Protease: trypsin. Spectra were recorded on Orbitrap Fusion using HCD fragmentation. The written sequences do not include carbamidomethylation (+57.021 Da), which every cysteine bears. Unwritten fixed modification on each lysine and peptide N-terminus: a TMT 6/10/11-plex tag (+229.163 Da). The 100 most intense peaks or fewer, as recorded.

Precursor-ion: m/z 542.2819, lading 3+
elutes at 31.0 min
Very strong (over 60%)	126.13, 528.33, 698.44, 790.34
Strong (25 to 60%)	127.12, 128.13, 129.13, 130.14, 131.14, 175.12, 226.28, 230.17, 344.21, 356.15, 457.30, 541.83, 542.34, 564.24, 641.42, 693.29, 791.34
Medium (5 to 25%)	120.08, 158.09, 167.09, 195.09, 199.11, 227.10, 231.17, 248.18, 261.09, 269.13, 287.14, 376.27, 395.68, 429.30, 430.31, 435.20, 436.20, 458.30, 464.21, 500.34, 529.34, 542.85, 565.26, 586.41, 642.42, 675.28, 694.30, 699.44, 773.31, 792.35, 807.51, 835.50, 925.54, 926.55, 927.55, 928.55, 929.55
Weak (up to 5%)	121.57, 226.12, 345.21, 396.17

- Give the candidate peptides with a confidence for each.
  NLALGHPEEMER - 99%

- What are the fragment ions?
  * 126.13 = reporter ion
* 127.12 = reporter ion
* 128.13 = reporter ion
* 129.13 = reporter ion
* 130.14 = reporter ion
* 131.14 = reporter ion
* 158.09 = y1-17
* 167.09 = internal-GH-28
* 175.12 = y1
* 195.09 = internal-GH
* 199.11 = internal-PE-28
* 227.10 = internal-PE
* 230.17 = cleaved tag
* 231.17 = cleaved tag 13C
* 261.09 = internal-EM
* 287.14 = y2-17
* 344.21 = b1
* 345.21 = b1 13C
* 356.15 = internal-PEE
* 395.68 = y6(2+)
* 429.30 = a2
* 430.31 = a2 13C
* 435.20 = y3
* 436.20 = y3 13C
* 457.30 = b2
* 458.30 = b2 13C
* 464.21 = y7(2+)
* 500.34 = a3
* 528.33 = b3
* 529.34 = b3 13C
* 564.24 = y4
* 641.42 = b4
* 642.42 = b4 13C
* 675.28 = y5-18
* 693.29 = y5
* 698.44 = b5
* 699.44 = b5 13C
* 773.31 = y6-17
* 790.34 = y6
* 791.34 = y6 13C
* 792.35 = y6 13C2
* 807.51 = a6
* 835.50 = b6

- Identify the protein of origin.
  3'-5' exoribonuclease HELZ2 (HELZ2, Q9BYK8), residues 529 to 540.

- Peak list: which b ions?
  b1, b2, b3, b4, b5 and b6.